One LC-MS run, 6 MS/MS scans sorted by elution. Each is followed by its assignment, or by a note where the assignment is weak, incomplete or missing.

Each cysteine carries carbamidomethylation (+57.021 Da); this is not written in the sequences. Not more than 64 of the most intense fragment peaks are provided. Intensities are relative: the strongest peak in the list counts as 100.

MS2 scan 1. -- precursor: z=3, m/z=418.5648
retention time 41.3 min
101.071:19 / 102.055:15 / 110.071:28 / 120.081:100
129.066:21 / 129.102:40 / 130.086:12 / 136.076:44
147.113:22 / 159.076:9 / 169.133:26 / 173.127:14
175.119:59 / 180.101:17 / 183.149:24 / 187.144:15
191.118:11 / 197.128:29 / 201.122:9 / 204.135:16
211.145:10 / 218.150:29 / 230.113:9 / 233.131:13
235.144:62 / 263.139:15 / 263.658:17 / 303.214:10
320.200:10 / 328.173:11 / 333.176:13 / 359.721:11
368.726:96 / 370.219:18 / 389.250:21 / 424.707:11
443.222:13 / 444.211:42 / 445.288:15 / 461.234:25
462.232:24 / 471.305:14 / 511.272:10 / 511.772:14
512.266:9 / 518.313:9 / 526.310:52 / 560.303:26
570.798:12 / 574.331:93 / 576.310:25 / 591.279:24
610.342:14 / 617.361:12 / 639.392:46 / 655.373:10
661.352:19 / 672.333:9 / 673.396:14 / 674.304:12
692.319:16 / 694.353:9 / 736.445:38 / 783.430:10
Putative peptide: LTQQQHMVIR
Conf.: 0.90
Precursor mass error: +1.2 ppm
Backbone bonds with an ion: 5 of 9
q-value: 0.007
Precursor neutral mass: 1252.673 Da
Interpreted peaks:
101.071	imm. Q
110.071	imm. H
175.119	y1+
187.144	a2+
197.128	b2-H2O+
518.313	y4+
570.798	y9++
655.373	y5+
783.430	y6+
Further peaks fit a co-eluting peptide: KGEEFTVQDAK (3+), giving y1+ 147.113, y2+ 218.150, y3+ 333.176, b4+ 444.211, y4+ 461.234, y5+ 560.303, b5+ 591.279, y6+ 661.352

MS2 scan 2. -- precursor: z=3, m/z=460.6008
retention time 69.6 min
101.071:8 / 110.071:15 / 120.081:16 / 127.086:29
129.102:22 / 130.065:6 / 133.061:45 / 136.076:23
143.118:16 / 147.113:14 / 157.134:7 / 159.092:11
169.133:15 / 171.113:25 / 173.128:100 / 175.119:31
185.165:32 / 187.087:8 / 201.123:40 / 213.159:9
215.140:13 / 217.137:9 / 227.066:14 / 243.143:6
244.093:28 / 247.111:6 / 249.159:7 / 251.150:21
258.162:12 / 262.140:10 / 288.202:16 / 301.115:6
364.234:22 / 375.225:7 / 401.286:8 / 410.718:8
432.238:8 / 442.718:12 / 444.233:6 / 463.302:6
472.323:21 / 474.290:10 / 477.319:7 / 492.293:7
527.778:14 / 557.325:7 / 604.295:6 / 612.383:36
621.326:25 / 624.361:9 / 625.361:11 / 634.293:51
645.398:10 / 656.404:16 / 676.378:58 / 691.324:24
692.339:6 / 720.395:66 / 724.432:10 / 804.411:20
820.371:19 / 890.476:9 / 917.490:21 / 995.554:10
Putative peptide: VLLHLISAQEEK
Conf.: 0.90
Precursor mass error: -1.0 ppm
Backbone bonds with an ion: 7 of 11
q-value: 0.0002
Precursor neutral mass: 1378.781 Da
Interpreted peaks:
101.071	imm. Q
110.071	imm. H
129.102	y1-H2O+
147.113	y1+
185.165	a2+
213.159	b2+
463.302	b4+
527.778	y9++
604.295	y5+
691.324	y6+
804.411	y7+
917.490	y8+
Further peaks fit a co-eluting peptide: SLVM[+15.9949]VLDK (2+), giving b2+ 201.123, y2+ 262.140, y3+ 375.225, y4+ 474.290, y5+ 621.326, y6+ 720.395

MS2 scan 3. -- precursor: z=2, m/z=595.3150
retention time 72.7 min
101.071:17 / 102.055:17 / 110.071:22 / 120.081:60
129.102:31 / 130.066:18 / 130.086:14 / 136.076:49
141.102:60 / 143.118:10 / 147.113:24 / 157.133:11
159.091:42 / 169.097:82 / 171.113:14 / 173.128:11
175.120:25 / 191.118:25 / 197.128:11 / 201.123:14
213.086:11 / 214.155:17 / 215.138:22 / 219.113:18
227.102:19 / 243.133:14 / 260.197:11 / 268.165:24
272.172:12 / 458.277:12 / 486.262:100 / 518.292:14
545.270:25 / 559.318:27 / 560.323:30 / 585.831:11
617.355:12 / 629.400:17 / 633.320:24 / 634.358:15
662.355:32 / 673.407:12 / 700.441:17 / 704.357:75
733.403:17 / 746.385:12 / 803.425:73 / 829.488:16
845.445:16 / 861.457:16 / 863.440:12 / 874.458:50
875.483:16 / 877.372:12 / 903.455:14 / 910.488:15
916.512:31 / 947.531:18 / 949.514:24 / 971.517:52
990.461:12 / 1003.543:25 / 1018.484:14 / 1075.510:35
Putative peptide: FAPAVADEITR
Conf.: 0.99
Precursor mass error: +1.3 ppm
Backbone bonds with an ion: 7 of 10
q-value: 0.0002
Precursor neutral mass: 1188.615 Da
Interpreted peaks:
102.055	imm. E
120.081	imm. F
175.120	y1+
191.118	a2+
219.113	b2+
268.165	int(PAV)
518.292	y4+
633.320	y5+
704.357	y6+
803.425	y7+
874.458	y8+
971.517	y9+

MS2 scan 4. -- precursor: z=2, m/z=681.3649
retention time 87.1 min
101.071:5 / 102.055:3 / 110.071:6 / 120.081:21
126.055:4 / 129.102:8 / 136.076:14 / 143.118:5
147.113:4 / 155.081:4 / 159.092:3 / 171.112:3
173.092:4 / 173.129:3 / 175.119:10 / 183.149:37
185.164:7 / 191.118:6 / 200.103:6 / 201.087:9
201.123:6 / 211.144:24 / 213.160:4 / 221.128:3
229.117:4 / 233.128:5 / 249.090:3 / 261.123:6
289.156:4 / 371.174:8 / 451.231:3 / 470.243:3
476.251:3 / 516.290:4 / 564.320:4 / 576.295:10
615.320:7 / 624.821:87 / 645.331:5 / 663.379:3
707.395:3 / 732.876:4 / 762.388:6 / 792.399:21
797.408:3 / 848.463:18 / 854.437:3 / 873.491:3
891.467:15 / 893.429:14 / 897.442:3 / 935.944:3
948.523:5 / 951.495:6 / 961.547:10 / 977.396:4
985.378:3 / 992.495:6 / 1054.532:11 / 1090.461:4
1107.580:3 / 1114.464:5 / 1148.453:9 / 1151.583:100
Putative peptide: LPPYVFEQVNR
Conf.: 0.99
Precursor mass error: +1.0 ppm
Backbone bonds with an ion: 8 of 10
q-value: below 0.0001
Precursor neutral mass: 1360.715 Da
Interpreted peaks:
101.071	imm. Q
102.055	imm. E
120.081	imm. F
136.076	imm. Y
175.119	y1+
183.149	a2+
211.144	b2+
233.128	int(PY-CO)
261.123	int(PY)
516.290	y4+
576.295	y9++
624.821	y10++
645.331	y5+
792.399	y6+
891.467	y7+
1054.532	y8+
1151.583	y9+

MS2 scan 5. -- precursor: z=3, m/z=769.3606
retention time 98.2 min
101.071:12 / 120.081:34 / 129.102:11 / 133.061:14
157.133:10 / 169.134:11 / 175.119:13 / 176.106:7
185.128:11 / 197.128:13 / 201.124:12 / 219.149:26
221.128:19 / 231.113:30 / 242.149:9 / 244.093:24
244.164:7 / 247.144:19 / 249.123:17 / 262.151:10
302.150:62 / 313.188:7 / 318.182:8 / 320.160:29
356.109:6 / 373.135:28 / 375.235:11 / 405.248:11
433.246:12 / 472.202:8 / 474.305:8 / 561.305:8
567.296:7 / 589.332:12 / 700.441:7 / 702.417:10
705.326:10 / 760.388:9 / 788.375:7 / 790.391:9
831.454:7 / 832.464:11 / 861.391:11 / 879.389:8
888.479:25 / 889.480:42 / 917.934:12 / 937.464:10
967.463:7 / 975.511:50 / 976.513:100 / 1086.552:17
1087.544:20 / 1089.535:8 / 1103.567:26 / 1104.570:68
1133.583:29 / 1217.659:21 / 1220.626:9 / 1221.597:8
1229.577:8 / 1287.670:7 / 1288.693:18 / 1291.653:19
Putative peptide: DQEVIDAANEHGVAM[+15.9949]VFTGMR
Conf.: 0.75
Not ruled out: DQEVIDAANEHGVAMVFTGM[+15.9949]R (confidence 0.15)
Precursor neutral mass: 2305.060 Da
Interpreted peaks under the best match:
101.071	imm. Q
120.081	imm. F
175.119	y1+
244.093	b2+
356.109	b3-NH3+
373.135	b3+
472.202	b4+
861.391	y16++
917.934	y17++
967.463	y18++
1221.597	y11+
Further peaks fit a co-eluting peptide: FTALQSGEIDVLSR (2+), giving b2+ 249.123, y2+ 262.151, b3+ 320.160, y3+ 375.235, b4+ 433.246, y4+ 474.305, b5+ 561.305, y5+ 589.332, y6+ 702.417, y7+ 831.454, y8+ 888.479, y9+ 975.511, y10+ 1103.567

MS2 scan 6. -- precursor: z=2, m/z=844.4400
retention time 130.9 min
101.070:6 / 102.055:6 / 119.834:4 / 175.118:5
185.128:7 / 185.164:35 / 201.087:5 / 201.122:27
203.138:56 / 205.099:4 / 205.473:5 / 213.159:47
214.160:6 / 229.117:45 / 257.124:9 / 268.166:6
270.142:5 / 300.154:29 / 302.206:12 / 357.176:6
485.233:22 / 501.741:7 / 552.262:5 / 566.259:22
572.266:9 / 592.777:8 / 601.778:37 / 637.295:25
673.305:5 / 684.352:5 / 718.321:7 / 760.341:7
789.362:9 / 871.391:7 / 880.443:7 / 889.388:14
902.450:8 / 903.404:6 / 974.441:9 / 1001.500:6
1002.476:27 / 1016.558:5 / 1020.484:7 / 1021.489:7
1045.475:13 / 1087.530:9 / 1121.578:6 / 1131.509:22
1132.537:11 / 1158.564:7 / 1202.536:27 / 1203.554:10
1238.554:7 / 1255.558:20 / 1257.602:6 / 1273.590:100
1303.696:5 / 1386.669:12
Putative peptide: DLAGQSTSEIEAAIVLA
Conf.: 0.99
Precursor mass error: -1.3 ppm
Backbone bonds with an ion: 14 of 16
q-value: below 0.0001
Precursor neutral mass: 1686.865 Da
Interpreted peaks:
101.070	imm. Q
102.055	imm. E
185.128	y2-H2O+
185.164	int(IV-CO)
201.087	int(EA)
201.122	a2+
203.138	y2+
213.159	int(IV)
214.160	int(IV) isotope
229.117	b2+
257.124	int(AGQ)
300.154	b3+
302.206	y3+
357.176	b4+
485.233	b5+
572.266	b6+
673.305	b7+
760.341	b8+
889.388	b9+
1002.476	b10+
1131.509	b11+
1202.536	b12+
1273.590	b13+
1386.669	b14+

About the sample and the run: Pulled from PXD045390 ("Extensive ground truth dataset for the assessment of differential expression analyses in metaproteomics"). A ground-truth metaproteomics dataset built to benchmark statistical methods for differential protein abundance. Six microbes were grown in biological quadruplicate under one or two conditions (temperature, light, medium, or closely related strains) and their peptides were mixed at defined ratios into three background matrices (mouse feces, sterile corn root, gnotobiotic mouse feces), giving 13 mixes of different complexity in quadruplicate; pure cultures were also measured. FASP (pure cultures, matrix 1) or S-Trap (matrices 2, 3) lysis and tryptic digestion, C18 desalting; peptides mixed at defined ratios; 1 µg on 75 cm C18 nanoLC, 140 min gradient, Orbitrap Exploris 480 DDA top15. Proteolysis: trypsin. MS2 spectra: HCD, acquired on Orbitrap Exploris 480.